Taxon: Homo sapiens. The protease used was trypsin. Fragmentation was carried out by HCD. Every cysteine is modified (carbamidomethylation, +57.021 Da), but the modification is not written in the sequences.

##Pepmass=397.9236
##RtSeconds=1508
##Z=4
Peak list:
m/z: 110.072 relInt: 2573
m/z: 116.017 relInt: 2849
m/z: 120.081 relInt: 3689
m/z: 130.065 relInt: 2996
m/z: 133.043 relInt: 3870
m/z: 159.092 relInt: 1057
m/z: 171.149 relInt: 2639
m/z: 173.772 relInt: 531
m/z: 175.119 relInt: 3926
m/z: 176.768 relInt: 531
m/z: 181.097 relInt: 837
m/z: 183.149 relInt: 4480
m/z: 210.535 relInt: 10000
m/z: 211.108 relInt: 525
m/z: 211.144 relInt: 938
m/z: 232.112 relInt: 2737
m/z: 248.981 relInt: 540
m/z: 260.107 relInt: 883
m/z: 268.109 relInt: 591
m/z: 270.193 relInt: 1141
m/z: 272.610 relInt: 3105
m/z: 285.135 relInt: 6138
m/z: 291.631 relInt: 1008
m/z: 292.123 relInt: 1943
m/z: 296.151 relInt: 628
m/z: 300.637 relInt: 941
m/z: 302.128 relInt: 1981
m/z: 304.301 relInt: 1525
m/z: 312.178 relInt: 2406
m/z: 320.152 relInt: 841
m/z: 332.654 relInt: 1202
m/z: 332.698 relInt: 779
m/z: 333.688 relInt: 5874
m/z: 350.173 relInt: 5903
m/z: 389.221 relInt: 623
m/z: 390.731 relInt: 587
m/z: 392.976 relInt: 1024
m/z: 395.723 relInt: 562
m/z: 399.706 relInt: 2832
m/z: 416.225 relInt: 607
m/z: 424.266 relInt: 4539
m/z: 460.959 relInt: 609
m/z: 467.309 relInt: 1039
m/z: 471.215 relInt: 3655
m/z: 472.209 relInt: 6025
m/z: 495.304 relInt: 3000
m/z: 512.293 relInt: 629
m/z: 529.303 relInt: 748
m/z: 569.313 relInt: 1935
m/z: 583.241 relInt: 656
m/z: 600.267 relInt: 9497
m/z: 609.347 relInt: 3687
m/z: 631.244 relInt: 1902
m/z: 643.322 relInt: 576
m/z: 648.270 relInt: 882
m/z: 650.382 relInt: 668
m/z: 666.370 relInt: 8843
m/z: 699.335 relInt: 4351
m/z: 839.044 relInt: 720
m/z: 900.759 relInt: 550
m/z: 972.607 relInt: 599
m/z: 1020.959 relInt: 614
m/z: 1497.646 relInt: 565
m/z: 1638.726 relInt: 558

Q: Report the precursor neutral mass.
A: 1587.665 Da, which is the difference m/z − 1.00728 multiplied by 4.

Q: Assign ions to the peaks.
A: 175.119 = y1; 312.178 = y2; 472.209 = y3; 600.267 = y4; 300.637 = y4^2; 699.335 = y5; 350.173 = y5^2; 399.706 = y6^2; 320.152 = y7^3; 285.135 = b2; 471.215 = b3; 631.244 = b4; 583.241 = y4-NH3; 292.123 = y4-NH3^2; 232.112 = int(CV-CO); 260.107 = int(CV); 110.072 = immonium H; 120.081 = immonium F; 133.043 = immonium C(cam); 159.092 = immonium W

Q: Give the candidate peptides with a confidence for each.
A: FHWCCVVQCHR (confidence 0.99)

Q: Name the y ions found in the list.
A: y1, y2, y3, y4, y5, y6 and y7.

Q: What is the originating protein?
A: Protein Wnt-6 (WNT6, Q9Y6F9), residues 344 to 354.